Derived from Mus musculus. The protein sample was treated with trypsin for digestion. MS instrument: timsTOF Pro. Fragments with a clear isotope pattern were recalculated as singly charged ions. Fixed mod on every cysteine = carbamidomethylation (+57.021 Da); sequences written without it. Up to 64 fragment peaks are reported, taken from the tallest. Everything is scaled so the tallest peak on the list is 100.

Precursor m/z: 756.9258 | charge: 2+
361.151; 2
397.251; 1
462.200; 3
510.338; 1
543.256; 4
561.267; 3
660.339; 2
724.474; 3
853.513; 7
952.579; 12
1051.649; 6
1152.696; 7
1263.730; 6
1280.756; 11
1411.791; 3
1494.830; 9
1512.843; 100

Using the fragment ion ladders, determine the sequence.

A precursor at m/z 756.9258 with charge 2+ means a neutral mass of 1511.837 Da.

Reading the y ions from the C-terminus, with water plus a proton (19.018) as the start:
y ion 397.251: +378.233 = unidentified residues
y ion 510.338: +113.087 = L/I
y ion 724.474: +214.136 = perhaps L/I + T (order unknown)
y ion 853.513: +129.039 = E
y ion 952.579: +99.066 = V
y ion 1051.649: +99.070 = V
y ion 1152.696: +101.047 = T
y ion 1280.756: +128.060 = Q
y ion 1411.791: +131.035 = M
Delta mass, final y ion to intact peptide (MH+): 101.05 = T

b fragments, read from the N-terminus, starting with one proton (1.007):
b ion 361.151: +360.144 = unidentified residues
b ion 462.200: +101.049 = T
b ion 561.267: +99.067 = V
b ion 660.339: +99.072 = V

That gives TMQTVVE[214.136 Da]L[378.233 Da]; these steps do not settle the rest. L = Leu or Ile.

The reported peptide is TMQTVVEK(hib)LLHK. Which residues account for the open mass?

Gap 214.136 -> K(hib) (214.132)
Gap 378.233 -> LHK (378.238)
The whole peptide comes to 1511.838 Da, against 1511.837 measured.

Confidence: 0.90
Annotation: 397.251 -> y(3), 510.338 -> y(4), 724.474 -> y(5), 853.513 -> y(6), 952.579 -> y(7), 1051.649 -> y(8), 1152.696 -> y(9), 1280.756 -> y(10), 1411.791 -> y(11), 361.151 -> b(3), 462.200 -> b(4), 561.267 -> b(5), 660.339 -> b(6), 1263.730 -> y(10)-17, 543.256 -> b(5)-18, 1512.843 -> p